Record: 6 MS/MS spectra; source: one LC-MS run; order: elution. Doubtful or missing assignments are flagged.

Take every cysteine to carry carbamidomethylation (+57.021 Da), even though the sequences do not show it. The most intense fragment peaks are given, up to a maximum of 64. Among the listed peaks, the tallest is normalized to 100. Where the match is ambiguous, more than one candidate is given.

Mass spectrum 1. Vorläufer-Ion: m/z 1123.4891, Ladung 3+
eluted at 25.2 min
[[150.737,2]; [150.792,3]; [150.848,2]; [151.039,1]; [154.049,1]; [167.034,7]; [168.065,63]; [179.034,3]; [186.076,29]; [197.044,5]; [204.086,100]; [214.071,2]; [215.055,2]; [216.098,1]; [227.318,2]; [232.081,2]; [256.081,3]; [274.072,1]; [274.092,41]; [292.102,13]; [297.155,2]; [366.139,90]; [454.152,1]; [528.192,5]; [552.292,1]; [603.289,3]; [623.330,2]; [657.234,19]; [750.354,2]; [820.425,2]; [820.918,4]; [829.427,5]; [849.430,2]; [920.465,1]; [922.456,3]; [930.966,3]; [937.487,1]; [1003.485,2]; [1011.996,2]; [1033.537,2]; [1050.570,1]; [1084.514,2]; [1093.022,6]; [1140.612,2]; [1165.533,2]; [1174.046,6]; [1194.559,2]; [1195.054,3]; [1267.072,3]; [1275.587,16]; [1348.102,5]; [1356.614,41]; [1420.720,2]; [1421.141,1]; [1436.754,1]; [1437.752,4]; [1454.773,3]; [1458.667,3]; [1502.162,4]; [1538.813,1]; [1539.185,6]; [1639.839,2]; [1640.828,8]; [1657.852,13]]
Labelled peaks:
mz,ion
1140.61,y11
216.10,b2 +QS
937.49,b9
1050.57,b10 +L
297.16,b3-H2O
603.29,b6-NH3
750.35,b7-NH3
849.43,b8-NH3
920.47,b9-NH3
1033.54,b10-NH3
168.07,oxonium HexNAc-2H2O
186.08,oxonium HexNAc-H2O
204.09,oxonium HexNAc
274.09,oxonium NeuAc-H2O
292.10,oxonium NeuAc
366.14,oxonium HexHexNAc
528.19,oxonium Hex2HexNAc
657.23,oxonium HexHexNAcNeuAc
829.43,Y1 2+
930.97,Y2 2+
1012.00,Y3 2+
1093.02,Y4 2+
1174.05,Y5 2+
1454.77,Y0
1657.85,Y1
552.29,internal PAHFV
623.33,internal PAHFVA
Candidates: {"QSVPAHFVALN(HexNAc4Hex5NeuAc1)GSK": 0.90}
Modified residues: an N-glycan of composition HexNAc4Hex5NeuAc1 on N11; Chemical formula: C138H222N24O72; Calculated monoisotopic mass: 3367.4448 Da

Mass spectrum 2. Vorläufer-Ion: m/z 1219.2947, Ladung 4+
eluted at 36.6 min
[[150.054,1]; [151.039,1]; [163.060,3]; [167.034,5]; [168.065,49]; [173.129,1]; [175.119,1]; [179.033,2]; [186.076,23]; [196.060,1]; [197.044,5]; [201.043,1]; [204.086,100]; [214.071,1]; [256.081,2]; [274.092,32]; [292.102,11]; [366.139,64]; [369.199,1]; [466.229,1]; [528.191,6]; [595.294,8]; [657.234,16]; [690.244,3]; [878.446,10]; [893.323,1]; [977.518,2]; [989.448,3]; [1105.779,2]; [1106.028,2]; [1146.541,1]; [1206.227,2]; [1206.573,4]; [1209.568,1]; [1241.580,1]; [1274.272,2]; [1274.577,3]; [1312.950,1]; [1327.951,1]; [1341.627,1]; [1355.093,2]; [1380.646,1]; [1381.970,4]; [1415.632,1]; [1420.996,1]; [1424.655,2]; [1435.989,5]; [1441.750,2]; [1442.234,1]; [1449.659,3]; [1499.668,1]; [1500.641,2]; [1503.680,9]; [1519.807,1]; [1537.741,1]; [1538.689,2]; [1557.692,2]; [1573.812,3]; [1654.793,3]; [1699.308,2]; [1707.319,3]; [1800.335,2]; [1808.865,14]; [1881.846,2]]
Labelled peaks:
mz,ion
175.12,y1 +R
369.20,y3 +HG
595.29,y5 +PE
878.45,y8 +PSV
977.52,y9 +V
1424.66,y13
1537.74,y14 +L
1241.58,y23 2+
1341.63,y25 2+ +TV
1654.79,y31-H2O 2+
173.13,a2
168.07,oxonium HexNAc-2H2O
186.08,oxonium HexNAc-H2O
204.09,oxonium HexNAc
366.14,oxonium HexHexNAc
528.19,oxonium Hex2HexNAc
1327.95,Y3 3+
1381.97,Y4 3+
1435.99,Y5 3+
1707.32,Y0 2+
1808.87,Y1 2+
Candidates: {"SLGNVNFTVSAEALESQELCGTEVPSVPEHGR plus an N-glycan near 1461 Da; its composition is open": 0.90}

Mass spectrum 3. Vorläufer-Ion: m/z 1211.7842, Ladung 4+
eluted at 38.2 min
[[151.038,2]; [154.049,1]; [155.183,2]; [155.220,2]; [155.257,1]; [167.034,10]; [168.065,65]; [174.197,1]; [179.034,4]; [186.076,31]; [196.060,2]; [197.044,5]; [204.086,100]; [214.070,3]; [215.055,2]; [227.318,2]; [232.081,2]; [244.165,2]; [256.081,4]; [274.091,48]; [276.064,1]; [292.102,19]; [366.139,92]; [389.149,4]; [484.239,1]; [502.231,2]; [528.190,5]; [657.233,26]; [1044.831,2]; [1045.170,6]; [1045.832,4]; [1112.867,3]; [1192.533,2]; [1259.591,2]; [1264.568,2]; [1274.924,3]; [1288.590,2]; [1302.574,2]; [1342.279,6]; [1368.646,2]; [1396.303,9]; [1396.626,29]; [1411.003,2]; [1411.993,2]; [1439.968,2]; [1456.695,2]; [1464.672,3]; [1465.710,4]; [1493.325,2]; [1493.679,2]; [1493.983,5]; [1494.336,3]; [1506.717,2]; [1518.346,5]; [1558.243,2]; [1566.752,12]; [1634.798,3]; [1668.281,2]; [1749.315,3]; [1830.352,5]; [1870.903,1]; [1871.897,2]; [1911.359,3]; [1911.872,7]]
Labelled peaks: no assignments
Candidates: none found

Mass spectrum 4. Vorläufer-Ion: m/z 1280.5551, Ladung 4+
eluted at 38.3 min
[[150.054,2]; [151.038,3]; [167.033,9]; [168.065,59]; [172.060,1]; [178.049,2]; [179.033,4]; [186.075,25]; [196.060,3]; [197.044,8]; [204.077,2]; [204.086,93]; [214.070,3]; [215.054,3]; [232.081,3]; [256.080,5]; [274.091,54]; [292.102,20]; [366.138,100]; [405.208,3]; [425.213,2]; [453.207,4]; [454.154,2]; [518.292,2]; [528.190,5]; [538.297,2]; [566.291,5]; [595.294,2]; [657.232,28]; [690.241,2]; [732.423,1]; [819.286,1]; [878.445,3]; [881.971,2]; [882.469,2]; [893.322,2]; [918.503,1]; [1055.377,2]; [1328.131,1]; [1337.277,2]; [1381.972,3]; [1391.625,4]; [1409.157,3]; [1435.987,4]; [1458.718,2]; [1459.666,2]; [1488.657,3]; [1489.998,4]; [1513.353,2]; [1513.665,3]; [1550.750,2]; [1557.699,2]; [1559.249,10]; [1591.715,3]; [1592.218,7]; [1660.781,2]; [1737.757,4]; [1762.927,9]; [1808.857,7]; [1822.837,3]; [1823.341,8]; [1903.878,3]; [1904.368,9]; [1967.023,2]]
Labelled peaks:
mz,ion
405.21,y4
518.29,y5 +L
732.42,y7 +TL
918.50,y8 +W
453.21,b4
566.29,b5 +I
1458.72,y13-NH3
425.21,a4
538.30,a5
168.07,oxonium HexNAc-2H2O
186.08,oxonium HexNAc-H2O
204.09,oxonium HexNAc
274.09,oxonium NeuAc-H2O
292.10,oxonium NeuAc
366.14,oxonium HexHexNAc
528.19,oxonium Hex2HexNAc
657.23,oxonium HexHexNAcNeuAc
1559.25,Y1 2+
1660.78,Y2 2+
1822.84,Y4 2+
1903.88,Y5 2+
1823.34,Y4 2+ 13C
1904.37,Y5 2+ 13C
Candidates: {"VSEHIPVYQQEENQTDVWTLLNGSK, carrying an N-glycan of composition HexNAc4Hex5NeuAc2 (+2204.772 Da) at an undetermined site": 0.90}

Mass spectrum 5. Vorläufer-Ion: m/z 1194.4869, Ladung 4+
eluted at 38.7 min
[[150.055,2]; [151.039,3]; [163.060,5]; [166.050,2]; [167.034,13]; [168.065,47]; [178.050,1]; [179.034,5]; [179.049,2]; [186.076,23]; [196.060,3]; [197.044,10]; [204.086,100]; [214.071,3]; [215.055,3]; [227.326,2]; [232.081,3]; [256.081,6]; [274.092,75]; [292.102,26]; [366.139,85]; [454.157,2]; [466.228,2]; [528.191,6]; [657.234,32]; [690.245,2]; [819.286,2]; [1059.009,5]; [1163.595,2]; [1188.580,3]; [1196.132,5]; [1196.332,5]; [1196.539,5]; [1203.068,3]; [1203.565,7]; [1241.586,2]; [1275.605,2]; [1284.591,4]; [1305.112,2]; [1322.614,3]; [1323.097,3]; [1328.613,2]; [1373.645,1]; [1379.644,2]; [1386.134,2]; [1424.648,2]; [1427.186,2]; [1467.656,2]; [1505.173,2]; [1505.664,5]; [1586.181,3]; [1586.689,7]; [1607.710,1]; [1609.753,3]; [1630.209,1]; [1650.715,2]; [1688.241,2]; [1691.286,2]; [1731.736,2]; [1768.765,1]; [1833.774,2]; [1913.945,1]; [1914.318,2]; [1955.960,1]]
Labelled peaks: no assignments
Candidates: unknown

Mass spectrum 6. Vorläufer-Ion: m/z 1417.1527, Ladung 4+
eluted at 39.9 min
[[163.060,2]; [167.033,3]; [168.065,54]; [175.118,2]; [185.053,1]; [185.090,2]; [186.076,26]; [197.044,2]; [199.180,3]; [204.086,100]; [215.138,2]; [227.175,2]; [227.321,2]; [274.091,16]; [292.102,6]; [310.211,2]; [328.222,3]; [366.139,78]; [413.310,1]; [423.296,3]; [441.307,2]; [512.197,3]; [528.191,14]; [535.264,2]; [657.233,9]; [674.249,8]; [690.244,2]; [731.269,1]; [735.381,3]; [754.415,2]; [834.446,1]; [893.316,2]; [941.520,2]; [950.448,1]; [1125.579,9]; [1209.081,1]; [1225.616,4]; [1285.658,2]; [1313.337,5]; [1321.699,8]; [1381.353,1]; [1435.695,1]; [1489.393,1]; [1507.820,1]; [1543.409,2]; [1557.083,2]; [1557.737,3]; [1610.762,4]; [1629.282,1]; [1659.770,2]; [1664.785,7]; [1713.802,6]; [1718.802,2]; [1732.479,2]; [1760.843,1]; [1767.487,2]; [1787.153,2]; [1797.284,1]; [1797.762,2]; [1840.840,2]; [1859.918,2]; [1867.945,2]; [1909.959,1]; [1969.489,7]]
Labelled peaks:
mz,ion
175.12,y1 +R
535.26,y4 +SIC
735.38,y6 +TV
834.45,y7 +V
1125.58,y10 +PGH
1321.70,y12 +PV
1225.62,y22 2+
227.18,b2 +II
328.22,b3 +T
441.31,b4 +I
941.52,b8
1285.66,b11 +MNV
310.21,b3-H2O
423.30,b4-H2O
199.18,a2
413.31,a4
168.07,oxonium HexNAc-2H2O
186.08,oxonium HexNAc-H2O
204.09,oxonium HexNAc
366.14,oxonium HexHexNAc
512.20,oxonium HexHexNAcFuc
528.19,oxonium Hex2HexNAc
1313.34,Y1 3+
1867.95,Y0 2+
1969.49,Y1 2+
215.14,internal IT
Candidates: {"IITILEEEMNVSVCGLYTYGKPVPGHVTVSICR with an N-glycan of about 1931 Da, composition not settled": 0.90}

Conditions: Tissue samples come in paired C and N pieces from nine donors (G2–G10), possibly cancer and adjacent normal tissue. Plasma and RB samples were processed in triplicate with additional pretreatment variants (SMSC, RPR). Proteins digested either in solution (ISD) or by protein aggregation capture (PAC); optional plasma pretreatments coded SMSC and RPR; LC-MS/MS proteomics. Experimental condition: material: plasma. Protein digestion was performed with trypsin. Acquired with HCD fragmentation.